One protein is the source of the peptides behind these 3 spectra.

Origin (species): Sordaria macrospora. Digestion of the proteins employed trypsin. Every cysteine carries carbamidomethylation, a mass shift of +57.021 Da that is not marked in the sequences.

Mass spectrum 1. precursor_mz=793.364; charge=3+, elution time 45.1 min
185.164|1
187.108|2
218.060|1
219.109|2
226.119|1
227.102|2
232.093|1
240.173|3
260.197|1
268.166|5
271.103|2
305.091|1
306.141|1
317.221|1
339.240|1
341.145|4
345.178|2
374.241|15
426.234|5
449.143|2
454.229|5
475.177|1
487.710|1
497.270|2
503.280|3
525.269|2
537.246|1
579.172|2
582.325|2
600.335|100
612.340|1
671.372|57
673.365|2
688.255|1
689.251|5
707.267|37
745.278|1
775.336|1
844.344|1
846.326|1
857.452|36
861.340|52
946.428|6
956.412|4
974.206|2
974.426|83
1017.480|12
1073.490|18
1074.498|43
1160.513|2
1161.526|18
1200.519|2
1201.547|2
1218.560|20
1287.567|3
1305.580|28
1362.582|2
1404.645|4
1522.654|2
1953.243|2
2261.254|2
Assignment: KTDCSDPGIVSGSGCWAPEGGIK
Est. probability: 99%
Fragment ions:
187.108 VS internal
218.060 GC internal
227.102 PE internal
232.093 SGS internal
260.197 y(2)
268.166 PGI internal
305.091 SGC internal
317.221 y(3)
341.145 PEGG internal
345.178 b(3)
374.241 y(4)
454.229 PEGGI internal
475.177 GCWA internal
487.710 b(9)(2+)
503.280 y(5)
537.246 b(10)(2+)
582.325 y(6)-18
600.335 y(6)
671.372 y(7)
689.251 b(6)-18
707.267 b(6)
857.452 y(8)
861.340 b(8)
946.428 a(9)
956.412 b(9)-18
974.426 b(9)
1017.480 y(9)
1073.490 b(10)
1074.498 y(10)
1160.513 b(11)
1161.526 y(11)
1200.519 b(12)-17
1201.547 y(12)-17
1218.560 y(12)
1287.567 b(13)-17
1305.580 y(13)
1404.645 y(14)

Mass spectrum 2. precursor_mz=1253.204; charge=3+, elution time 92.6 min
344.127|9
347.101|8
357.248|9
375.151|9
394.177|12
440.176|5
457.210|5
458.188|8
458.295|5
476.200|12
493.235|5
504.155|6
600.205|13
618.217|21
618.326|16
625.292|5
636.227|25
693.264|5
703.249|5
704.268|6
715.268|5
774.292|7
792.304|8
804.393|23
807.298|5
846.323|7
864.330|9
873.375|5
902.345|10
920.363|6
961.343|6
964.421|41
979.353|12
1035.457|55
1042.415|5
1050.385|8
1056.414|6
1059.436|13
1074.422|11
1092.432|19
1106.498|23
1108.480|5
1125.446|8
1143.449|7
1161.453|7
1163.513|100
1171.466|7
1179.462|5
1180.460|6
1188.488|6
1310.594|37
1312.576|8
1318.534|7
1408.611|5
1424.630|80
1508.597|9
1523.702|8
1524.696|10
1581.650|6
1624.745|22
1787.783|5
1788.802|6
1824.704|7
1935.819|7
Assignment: STADTCPMDLSSQNWEFYTVNFGAACGECTIPK
Est. probability: 99%
Fragment ions:
344.127 PMD internal
347.101 CGE internal
357.248 y(3)
375.151 b(4)
457.210 PMDL internal
458.188 b(5)-18
458.295 y(4)
476.200 b(5)
504.155 CPMD internal
618.217 b(6)-18
618.326 y(5)
636.227 b(6)
715.268 b(7)-18
804.393 y(7)
846.323 b(8)-18
864.330 b(8)
961.343 b(9)-18
964.421 y(8)
979.353 b(9)
1035.457 y(9)
1074.422 b(10)-18
1092.432 b(10)
1106.498 y(10)
1161.453 b(11)-18
1163.513 y(11)
1179.462 b(11)
1180.460 b(11) isotope
1310.594 y(12)
1424.630 y(13)
1508.597 b(14)
1523.702 y(14)
1524.696 y(14) isotope
1624.745 y(15)
1787.783 y(16)

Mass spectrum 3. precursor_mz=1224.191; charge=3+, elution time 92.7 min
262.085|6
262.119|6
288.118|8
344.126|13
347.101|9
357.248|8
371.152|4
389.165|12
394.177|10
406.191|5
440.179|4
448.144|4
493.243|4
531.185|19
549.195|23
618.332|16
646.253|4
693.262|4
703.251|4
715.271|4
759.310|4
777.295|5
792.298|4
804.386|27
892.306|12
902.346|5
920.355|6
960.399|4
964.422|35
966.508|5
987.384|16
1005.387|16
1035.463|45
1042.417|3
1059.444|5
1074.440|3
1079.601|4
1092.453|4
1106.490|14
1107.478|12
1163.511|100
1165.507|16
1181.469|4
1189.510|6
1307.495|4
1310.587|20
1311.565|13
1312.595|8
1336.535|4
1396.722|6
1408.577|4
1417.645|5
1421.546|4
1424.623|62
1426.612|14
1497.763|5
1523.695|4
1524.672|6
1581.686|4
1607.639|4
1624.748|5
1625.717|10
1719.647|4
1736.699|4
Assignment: TADTCPMDLSSQNWEFYTVNFGAACGECTIPK
Est. probability: 99%
Fragment ions:
262.085 TC internal
262.119 NF internal
288.118 b(3)
344.126 PMD internal
347.101 CGE internal
357.248 y(3)
371.152 b(4)-18
389.165 b(4)
440.179 EFY internal
531.185 b(5)-18
549.195 b(5)
618.332 y(5)
646.253 b(6)
777.295 b(7)
804.386 y(7)
892.306 b(8)
964.422 y(8)
987.384 b(9)-18
1005.387 b(9)
1035.463 y(9)
1074.440 b(10)-18
1092.453 b(10)
1106.490 y(10)
1163.511 y(11)
1310.587 y(12)
1421.546 b(13)
1424.623 y(13)
1523.695 y(14)
1607.639 b(14)
1624.748 y(15)
1719.647 b(15)-17
1736.699 b(15)

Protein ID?
Uncharacterized protein (SMACR_03622, A0A8S9A2C8).

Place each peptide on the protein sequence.
STADTCPMDLSSQNWEFYTVNFGAACGECTIPK (49-81), TADTCPMDLSSQNWEFYTVNFGAACGECTIPK (50-81), KTDCSDPGIVSGSGCWAPEGGIK (113-135).

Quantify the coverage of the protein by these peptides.
covered=56; length=160 residues; coverage=35%